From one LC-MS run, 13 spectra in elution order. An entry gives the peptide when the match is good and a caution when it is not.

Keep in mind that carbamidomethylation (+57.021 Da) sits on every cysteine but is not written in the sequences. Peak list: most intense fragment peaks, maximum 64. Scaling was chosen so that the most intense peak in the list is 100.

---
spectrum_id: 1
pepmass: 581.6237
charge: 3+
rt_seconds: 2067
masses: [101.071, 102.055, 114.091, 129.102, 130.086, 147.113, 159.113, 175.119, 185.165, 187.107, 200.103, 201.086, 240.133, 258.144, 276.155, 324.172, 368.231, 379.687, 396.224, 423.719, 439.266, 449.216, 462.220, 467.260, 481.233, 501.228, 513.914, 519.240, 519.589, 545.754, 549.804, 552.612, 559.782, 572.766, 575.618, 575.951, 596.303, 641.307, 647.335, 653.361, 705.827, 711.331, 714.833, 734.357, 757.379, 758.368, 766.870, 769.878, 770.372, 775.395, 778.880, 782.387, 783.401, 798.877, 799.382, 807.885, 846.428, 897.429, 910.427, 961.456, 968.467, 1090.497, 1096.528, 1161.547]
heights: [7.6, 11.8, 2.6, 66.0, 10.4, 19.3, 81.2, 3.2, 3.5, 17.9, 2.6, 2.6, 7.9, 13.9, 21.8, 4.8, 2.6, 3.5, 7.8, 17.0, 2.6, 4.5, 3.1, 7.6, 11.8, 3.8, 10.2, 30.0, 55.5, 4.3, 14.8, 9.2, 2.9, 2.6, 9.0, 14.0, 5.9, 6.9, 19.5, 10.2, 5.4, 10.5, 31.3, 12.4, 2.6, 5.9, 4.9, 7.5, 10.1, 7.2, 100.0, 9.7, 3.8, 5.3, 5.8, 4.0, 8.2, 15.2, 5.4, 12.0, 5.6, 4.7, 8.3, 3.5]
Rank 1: SVKD[Dehydrated]GLAEDAQKGGEEK (confidence 85%)
Elemental formula: C72H119N21O29
Explained intensity: 87%
Backbone bonds with an ion: 13 of 16
Labelled peaks: 147.113 (y1), 276.155 (y2), 462.220 (y4), 519.240 (y5), 647.335 (y6), 324.172 (y6++), 775.395 (y7), 846.428 (y8), 423.719 (y8++), 961.456 (y9), 481.233 (y9++), 1090.497 (y10), 545.754 (y10++), 1161.547 (y11), 714.833 (y14++), 778.880 (y15++), 519.589 (y15+++), 552.612 (y16+++), 187.107 (b2), 653.361 (b7), 897.429 (b9), 449.216 (b9++), 968.467 (b10), 1096.528 (b11), 734.357 (b15++), 798.877 (b16++), 129.102 (y1-H2O), 130.086 (y1-NH3), 258.144 (y2-H2O), 501.228 (y5-H2O), 757.379 (y7-H2O), 758.368 (y7-NH3), 379.687 (y7-NH3++), 705.827 (y14-H2O++), 769.878 (y15-H2O++), 770.372 (y15-NH3++), 159.113 (a2), 575.618 (precursor-H2O+++), 575.951 (precursor-NH3+++), 200.103 (internal AQ), 201.086 (internal AE), 396.224 (internal KD[Dehydrated]GL), 101.071 (imm Q), 102.055 (imm E), 799.382 (b16++ isotope)

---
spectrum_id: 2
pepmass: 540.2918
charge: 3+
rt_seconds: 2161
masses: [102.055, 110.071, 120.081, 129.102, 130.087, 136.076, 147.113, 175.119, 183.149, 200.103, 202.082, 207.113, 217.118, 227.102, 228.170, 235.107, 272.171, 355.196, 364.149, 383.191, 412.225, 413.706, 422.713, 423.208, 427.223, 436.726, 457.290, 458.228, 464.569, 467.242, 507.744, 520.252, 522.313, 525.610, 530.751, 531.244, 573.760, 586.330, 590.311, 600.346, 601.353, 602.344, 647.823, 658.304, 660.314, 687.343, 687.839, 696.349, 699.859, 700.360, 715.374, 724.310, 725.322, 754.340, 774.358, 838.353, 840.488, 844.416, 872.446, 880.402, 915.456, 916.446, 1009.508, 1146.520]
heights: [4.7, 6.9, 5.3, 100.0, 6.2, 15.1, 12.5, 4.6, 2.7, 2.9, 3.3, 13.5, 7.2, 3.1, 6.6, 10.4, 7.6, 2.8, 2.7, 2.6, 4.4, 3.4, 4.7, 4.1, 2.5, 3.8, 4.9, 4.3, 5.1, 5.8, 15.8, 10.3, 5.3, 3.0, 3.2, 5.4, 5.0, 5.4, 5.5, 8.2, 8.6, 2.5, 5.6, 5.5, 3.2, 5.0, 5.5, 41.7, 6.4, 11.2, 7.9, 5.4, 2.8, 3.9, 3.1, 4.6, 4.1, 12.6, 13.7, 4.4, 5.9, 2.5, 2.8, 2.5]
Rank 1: VKPN[Deamidated]GIHPANTENVK (confidence 95%)
Elemental formula: C70H115N21O23
Explained intensity: 48%
Backbone bonds with an ion: 7 of 14
Labelled peaks: 147.113 (y1), 590.311 (y5), 872.446 (y8), 436.726 (y8++), 1009.508 (y9), 647.823 (y12++), 696.349 (y13++), 464.569 (y13+++), 228.170 (b2), 687.343 (b13++), 129.102 (y1-H2O), 130.087 (y1-NH3), 687.839 (y13-NH3++), 383.191 (internal PN[Deamidated]GI), 520.252 (internal PN[Deamidated]GIH), 102.055 (imm E), 110.071 (imm H)

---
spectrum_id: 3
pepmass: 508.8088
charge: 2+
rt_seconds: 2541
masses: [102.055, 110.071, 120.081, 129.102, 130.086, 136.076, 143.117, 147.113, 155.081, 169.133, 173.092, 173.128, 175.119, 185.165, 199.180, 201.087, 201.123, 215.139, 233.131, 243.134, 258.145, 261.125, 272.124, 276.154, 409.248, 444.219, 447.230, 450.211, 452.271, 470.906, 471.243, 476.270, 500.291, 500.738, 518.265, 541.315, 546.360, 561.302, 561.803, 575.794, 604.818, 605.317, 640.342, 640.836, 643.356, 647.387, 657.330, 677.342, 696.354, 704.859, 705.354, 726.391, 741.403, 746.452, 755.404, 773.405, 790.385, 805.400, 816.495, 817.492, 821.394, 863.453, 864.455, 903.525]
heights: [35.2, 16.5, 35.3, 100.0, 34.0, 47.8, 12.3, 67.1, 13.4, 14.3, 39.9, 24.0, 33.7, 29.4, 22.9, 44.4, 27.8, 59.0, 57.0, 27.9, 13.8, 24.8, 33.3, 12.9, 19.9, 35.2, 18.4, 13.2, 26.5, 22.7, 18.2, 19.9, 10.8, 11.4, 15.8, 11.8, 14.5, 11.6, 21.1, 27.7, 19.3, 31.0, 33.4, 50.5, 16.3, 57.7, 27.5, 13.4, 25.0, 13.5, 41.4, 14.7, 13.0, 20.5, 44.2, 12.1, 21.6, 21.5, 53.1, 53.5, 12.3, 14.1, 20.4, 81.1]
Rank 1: ISGNVLTGKK (confidence 99%)
Elemental formula: C44H81N13O14
Explained intensity: 28%
Backbone bonds with an ion: 5 of 9
Termini: one end was not made by the enzyme
Labelled peaks: 147.113 (y1), 546.360 (y5), 816.495 (y8), 903.525 (y9), 452.271 (y9++), 201.123 (b2), 258.145 (b3), 129.102 (y1-H2O), 130.086 (y1-NH3), 173.128 (a2), 500.291 (precursor-NH3++), 817.492 (y8 isotope)

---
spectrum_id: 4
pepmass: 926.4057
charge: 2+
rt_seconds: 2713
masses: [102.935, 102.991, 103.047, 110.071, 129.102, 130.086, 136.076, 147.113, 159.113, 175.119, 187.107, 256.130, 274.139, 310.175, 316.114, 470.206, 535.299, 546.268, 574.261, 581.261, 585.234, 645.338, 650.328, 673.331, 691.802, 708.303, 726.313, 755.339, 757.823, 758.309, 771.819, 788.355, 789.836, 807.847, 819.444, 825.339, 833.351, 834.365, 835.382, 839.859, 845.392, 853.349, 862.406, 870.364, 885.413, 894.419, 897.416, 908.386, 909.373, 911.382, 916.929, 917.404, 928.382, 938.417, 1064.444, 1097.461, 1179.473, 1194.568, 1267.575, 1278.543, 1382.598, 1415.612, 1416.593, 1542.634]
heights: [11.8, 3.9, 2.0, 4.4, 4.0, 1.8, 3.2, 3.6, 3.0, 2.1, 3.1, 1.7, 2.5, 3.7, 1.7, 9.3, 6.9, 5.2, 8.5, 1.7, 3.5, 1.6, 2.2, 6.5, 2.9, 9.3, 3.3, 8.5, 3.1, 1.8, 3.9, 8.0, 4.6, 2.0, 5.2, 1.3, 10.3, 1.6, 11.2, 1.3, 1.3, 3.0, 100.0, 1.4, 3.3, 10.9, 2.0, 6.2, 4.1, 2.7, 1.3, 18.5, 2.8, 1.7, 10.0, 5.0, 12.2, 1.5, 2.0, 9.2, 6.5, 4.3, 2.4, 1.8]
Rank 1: SVSYHVDHGN[Deamidated]GLDCYK (confidence 99%)
Elemental formula: C79H114N22O28S
Explained intensity: 49%
Backbone bonds with an ion: 12 of 15
Labelled peaks: 147.113 (y1), 310.175 (y2), 470.206 (y3), 585.234 (y4), 755.339 (y6), 870.364 (y7), 1064.444 (y9), 1179.473 (y10), 1278.543 (y11), 1415.612 (y12), 708.303 (y12++), 789.836 (y13++), 833.351 (y14++), 187.107 (b2), 274.139 (b3), 574.261 (b5), 673.331 (b6), 788.355 (b7), 1097.461 (b10), 1267.575 (b12), 1382.598 (b13), 691.802 (b13++), 1542.634 (b14), 771.819 (b14++), 853.349 (b15++), 129.102 (y1-H2O), 130.086 (y1-NH3), 909.373 (y8-H2O), 256.130 (b3-H2O), 159.113 (a2), 546.268 (a5), 645.338 (a6), 917.404 (precursor-H2O++), 110.071 (imm H), 136.076 (imm Y)

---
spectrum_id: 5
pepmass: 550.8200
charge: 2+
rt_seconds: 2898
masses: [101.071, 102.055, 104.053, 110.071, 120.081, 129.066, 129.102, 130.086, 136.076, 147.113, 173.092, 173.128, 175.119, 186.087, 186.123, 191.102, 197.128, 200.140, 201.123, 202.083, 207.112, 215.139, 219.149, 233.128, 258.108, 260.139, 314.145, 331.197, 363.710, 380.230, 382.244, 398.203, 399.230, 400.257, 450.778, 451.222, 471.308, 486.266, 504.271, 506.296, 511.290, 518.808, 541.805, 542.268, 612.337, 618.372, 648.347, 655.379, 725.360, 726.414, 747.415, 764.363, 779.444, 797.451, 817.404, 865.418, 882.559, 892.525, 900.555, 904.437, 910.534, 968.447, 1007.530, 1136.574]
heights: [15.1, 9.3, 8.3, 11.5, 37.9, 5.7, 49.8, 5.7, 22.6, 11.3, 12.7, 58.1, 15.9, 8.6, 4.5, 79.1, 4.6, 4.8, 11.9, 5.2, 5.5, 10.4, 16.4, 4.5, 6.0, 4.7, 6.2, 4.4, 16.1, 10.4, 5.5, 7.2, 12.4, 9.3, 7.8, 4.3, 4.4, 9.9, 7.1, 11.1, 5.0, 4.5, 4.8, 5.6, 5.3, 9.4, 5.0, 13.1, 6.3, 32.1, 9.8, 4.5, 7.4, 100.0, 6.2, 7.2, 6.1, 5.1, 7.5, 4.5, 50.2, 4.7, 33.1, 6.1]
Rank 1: KAVTPSAAAITA (confidence 99%)
Elemental formula: C48H85N13O16
Explained intensity: 51%
Backbone bonds with an ion: 7 of 11
Termini: one end was not made by the enzyme
Labelled peaks: 191.102 (y2), 200.140 (b2), 400.257 (b4), 655.379 (b7), 726.414 (b8), 363.710 (b8++), 797.451 (b9), 399.230 (b9++), 910.534 (b10), 506.296 (b11++), 173.092 (y2-H2O), 382.244 (b4-H2O), 779.444 (b9-H2O), 892.525 (b10-H2O), 173.128 (internal VT-CO), 197.128 (internal IT-H2O), 201.123 (internal VT), 215.139 (internal IT), 398.203 (internal PSAAA), 511.290 (internal PSAAAI)

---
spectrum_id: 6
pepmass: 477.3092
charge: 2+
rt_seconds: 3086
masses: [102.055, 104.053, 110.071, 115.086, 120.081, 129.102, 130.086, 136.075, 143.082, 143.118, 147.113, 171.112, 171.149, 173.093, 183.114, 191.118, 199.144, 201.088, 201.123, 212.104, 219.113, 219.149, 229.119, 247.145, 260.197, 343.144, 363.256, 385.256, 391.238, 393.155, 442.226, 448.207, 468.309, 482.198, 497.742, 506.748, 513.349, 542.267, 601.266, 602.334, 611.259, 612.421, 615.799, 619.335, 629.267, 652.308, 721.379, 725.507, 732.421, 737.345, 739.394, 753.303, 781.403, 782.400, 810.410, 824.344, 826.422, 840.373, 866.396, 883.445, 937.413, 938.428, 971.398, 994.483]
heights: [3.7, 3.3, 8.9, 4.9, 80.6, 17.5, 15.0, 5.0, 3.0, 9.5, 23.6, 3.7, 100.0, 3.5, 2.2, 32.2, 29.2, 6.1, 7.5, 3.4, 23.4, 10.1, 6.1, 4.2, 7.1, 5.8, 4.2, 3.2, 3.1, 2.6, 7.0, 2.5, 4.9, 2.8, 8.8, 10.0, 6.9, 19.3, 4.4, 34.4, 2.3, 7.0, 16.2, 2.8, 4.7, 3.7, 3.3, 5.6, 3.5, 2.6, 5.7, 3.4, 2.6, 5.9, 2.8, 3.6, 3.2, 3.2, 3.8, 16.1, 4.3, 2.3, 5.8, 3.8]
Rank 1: EVIVKIPR (confidence 45%); alternatively EVLVKIPR (confidence 15%)
Leucine and isoleucine cannot be told apart here.
Labelled peaks, assuming the first: 385.256 (y3), 513.349 (y4), 612.421 (y5), 725.507 (y6), 363.256 (y6++), 229.119 (b2), 102.055 (a1), 201.123 (a2), 468.309 (precursor-H2O++)

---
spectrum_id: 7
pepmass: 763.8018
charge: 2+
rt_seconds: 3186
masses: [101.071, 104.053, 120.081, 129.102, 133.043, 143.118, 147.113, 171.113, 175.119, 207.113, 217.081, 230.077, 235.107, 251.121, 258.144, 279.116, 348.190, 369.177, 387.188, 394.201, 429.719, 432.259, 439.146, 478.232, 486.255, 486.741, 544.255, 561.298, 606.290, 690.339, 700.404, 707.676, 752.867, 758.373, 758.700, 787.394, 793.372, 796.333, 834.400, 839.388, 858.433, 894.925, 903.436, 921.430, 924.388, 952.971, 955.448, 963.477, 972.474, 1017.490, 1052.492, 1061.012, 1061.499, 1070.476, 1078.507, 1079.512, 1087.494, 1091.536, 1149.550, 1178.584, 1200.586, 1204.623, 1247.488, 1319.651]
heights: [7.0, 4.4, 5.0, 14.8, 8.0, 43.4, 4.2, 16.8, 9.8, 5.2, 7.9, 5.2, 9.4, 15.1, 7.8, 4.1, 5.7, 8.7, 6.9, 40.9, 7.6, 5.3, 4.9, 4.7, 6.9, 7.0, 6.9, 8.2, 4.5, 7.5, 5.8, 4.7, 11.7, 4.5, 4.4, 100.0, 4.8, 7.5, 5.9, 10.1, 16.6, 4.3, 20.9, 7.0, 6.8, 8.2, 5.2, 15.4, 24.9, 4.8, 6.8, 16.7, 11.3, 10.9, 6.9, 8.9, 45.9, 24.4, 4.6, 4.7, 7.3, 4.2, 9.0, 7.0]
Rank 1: MFCYQCQETMK picked at isotope +1 (confidence 80%)
Labelled peaks: 147.113 (y1), 796.333 (y6), 924.388 (y7), 1247.488 (y9), 279.116 (b2), 439.146 (b3), 129.102 (y1-H2O), 251.121 (a2), 101.071 (imm Q), 104.053 (imm M), 120.081 (imm F), 133.043 (imm C(cam))

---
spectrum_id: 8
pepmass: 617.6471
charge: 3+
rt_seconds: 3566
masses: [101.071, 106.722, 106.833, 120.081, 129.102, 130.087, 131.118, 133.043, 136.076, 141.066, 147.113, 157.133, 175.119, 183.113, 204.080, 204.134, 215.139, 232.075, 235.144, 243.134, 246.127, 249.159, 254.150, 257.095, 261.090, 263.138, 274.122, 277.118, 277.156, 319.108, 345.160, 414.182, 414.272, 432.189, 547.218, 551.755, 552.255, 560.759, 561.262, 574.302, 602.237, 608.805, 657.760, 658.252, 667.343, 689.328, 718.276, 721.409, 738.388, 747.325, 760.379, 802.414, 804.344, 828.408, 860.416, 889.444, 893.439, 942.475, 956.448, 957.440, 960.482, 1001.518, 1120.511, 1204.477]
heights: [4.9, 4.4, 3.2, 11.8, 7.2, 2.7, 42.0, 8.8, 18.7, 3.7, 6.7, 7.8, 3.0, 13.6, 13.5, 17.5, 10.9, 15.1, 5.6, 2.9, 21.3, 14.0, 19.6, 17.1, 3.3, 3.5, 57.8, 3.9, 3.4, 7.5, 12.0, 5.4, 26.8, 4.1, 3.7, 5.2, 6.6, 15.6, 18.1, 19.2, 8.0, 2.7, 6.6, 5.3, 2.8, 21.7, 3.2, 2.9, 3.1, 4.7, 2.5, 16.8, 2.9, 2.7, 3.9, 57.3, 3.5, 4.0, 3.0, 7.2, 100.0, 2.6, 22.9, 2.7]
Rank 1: not identified

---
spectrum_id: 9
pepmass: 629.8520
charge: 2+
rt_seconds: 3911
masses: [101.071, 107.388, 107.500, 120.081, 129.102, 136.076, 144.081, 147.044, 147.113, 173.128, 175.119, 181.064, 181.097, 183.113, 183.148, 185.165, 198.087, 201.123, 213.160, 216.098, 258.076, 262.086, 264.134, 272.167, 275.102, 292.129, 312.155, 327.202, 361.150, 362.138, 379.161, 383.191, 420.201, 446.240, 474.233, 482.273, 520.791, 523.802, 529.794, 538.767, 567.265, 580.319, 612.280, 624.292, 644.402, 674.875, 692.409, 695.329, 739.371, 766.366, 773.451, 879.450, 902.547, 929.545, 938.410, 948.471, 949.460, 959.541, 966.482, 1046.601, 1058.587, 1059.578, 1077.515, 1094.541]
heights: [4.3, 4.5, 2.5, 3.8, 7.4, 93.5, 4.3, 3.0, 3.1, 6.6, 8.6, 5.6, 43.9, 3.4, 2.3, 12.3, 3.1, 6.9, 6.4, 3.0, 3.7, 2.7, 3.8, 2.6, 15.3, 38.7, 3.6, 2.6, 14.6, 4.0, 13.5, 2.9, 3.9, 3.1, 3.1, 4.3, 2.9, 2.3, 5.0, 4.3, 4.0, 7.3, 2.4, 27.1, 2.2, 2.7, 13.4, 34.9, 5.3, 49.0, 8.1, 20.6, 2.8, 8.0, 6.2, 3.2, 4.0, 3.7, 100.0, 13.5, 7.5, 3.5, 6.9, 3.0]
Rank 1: VTEGVEEVIKR (confidence 80%)
Labelled peaks: 175.119 (y1), 644.402 (y5), 773.451 (y6), 929.545 (y8), 1058.587 (y9), 529.794 (y9++), 580.319 (y10++), 201.123 (b2), 520.791 (y9-H2O++), 183.113 (b2-H2O), 312.155 (b3-H2O), 173.128 (a2)

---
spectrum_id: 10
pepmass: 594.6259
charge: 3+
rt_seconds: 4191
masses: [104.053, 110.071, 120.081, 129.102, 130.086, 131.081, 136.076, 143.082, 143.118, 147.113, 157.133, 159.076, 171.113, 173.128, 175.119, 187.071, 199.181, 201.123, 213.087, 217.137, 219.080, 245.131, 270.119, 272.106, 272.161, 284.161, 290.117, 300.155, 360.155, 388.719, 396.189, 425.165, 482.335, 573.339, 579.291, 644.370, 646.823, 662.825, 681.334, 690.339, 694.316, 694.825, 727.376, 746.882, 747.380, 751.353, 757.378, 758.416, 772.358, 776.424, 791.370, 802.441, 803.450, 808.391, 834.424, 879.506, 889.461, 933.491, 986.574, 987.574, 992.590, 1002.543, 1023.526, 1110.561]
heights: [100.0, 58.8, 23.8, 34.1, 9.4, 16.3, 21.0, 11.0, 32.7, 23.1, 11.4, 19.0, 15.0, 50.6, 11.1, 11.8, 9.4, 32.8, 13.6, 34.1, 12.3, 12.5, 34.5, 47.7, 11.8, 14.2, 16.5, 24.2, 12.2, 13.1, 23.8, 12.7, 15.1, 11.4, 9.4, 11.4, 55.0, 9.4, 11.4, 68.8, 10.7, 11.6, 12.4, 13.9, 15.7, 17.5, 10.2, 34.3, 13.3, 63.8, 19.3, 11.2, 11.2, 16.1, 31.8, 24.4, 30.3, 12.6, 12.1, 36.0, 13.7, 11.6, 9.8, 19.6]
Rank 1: ASMISPDFVGHTVAVHN (confidence 90%)
Elemental formula: C78H120N22O24S
Explained intensity: 39%
Backbone bonds with an ion: 7 of 16
Termini: one end was not made by the enzyme
Labelled peaks: 270.119 (y2), 834.424 (y8), 933.491 (y9), 646.823 (y12++), 690.339 (y13++), 746.882 (y14++), 159.076 (b2), 290.117 (b3), 681.334 (y13-H2O++), 272.106 (b3-H2O), 662.825 (b13-H2O++), 131.081 (a2), 272.161 (internal TVA), 360.155 (internal PDF), 104.053 (imm M), 110.071 (imm H), 120.081 (imm F), 747.380 (y14++ isotope)

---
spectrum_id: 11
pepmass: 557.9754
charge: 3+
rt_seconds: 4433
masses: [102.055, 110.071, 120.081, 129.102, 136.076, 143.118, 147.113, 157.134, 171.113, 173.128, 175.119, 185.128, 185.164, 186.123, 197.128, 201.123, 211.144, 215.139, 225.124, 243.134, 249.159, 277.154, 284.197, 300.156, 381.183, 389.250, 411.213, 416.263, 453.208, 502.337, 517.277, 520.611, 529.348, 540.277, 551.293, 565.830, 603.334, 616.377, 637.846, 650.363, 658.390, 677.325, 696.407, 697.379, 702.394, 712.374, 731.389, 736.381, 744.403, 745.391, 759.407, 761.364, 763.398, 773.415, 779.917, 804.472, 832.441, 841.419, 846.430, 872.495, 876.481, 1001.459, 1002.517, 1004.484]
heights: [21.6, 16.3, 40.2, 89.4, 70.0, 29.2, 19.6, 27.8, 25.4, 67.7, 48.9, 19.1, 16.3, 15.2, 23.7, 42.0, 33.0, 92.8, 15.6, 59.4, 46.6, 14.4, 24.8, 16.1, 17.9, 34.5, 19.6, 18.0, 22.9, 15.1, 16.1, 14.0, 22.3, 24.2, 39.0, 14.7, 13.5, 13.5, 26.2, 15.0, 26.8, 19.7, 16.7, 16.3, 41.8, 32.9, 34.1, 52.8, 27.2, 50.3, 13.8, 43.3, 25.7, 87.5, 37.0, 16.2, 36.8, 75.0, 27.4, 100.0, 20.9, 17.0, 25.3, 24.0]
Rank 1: LPSFD[Dehydrated]GLKSENIITR (confidence 50%); alternatively LPS[Dehydrated]FDGLKSENIITR (confidence 25%)
Localization is not certain.
Labelled peaks, assuming the first: 175.119 (y1), 389.250 (y3), 502.337 (y4), 616.377 (y5), 565.830 (y10++), 731.389 (y13++), 779.917 (y14++), 211.144 (b2), 186.123 (y3-H2O++), 102.055 (imm E), 120.081 (imm F)

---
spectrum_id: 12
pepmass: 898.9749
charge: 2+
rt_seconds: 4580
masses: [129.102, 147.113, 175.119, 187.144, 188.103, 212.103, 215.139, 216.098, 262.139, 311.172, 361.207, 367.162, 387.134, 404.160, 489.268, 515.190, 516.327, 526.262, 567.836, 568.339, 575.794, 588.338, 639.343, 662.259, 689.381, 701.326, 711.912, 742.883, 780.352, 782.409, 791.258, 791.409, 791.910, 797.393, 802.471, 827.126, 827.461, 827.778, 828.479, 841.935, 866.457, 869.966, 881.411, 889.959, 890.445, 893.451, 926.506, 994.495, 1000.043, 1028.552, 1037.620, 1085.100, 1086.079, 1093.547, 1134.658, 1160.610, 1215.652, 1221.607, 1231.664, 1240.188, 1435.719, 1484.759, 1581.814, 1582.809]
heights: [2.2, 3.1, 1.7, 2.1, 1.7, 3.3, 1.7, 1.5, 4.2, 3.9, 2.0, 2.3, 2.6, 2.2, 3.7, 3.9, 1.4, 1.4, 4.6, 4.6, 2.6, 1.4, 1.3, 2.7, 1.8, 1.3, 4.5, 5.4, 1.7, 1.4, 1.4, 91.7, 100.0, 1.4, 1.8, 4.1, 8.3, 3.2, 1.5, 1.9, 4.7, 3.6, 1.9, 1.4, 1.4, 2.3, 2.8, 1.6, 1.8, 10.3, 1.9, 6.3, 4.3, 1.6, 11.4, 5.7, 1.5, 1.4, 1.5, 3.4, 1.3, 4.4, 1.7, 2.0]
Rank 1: ITPPGDAENVLTVGAVDK picked at isotope +1 (confidence 99%)
Elemental formula: C78H130N20O28
Explained intensity: 64%
Backbone bonds with an ion: 11 of 17
Labelled peaks: 147.113 (y1), 262.139 (y2), 361.207 (y3), 489.268 (y5), 588.338 (y6), 689.381 (y7), 802.471 (y8), 1215.652 (y12), 1484.759 (y15), 742.883 (y15++), 1581.814 (y16), 791.409 (y16++), 841.935 (y17++), 215.139 (b2), 994.495 (b10), 129.102 (y1-H2O), 782.409 (y16-H2O++), 187.144 (a2), 889.959 (precursor-NH3++), 367.162 (internal PPGD), 791.910 (y16++ isotope), 1582.809 (y16 isotope)

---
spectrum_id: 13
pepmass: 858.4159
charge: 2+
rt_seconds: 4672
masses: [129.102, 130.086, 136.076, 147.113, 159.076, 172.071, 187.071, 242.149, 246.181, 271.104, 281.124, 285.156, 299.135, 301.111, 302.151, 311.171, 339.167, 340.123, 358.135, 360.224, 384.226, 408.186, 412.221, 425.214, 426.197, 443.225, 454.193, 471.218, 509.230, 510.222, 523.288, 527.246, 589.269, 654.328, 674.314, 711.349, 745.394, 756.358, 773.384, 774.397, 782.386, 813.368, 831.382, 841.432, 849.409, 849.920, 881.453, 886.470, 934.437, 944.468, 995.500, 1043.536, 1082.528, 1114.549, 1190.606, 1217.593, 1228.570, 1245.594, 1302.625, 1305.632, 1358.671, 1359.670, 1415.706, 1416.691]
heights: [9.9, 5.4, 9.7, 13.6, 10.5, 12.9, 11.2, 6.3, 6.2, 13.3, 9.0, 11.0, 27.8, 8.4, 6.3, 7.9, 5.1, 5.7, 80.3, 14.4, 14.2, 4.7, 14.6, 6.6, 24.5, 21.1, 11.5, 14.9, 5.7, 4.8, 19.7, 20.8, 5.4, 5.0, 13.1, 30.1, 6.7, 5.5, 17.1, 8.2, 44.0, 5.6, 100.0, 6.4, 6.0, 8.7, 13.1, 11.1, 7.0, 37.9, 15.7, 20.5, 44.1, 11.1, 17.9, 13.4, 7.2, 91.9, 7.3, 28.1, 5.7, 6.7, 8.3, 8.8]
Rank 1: DANGIYSNVAGMYNVK (confidence 90%)
Elemental formula: C74H114N20O25S
Explained intensity: 52%
Backbone bonds with an ion: 14 of 15
Labelled peaks: 147.113 (y1), 246.181 (y2), 360.224 (y3), 523.288 (y4), 654.328 (y5), 711.349 (y6), 782.386 (y7), 881.453 (y8), 995.500 (y9), 1082.528 (y10), 1245.594 (y11), 1358.671 (y12), 1415.706 (y13), 187.071 (b2), 301.111 (b3), 358.135 (b4), 471.218 (b5), 129.102 (y1-H2O), 130.086 (y1-NH3), 1228.570 (y11-NH3), 340.123 (b4-H2O), 454.193 (b5-NH3), 159.076 (a2), 443.225 (a5), 849.409 (precursor-H2O++), 172.071 (internal NG), 285.156 (internal NGI), 136.076 (imm Y), 1359.670 (y12 isotope)

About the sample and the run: The peptides come from proteins digested with trypsin. Note that the data were acquired on Orbitrap Exploris 480 with HCD fragmentation.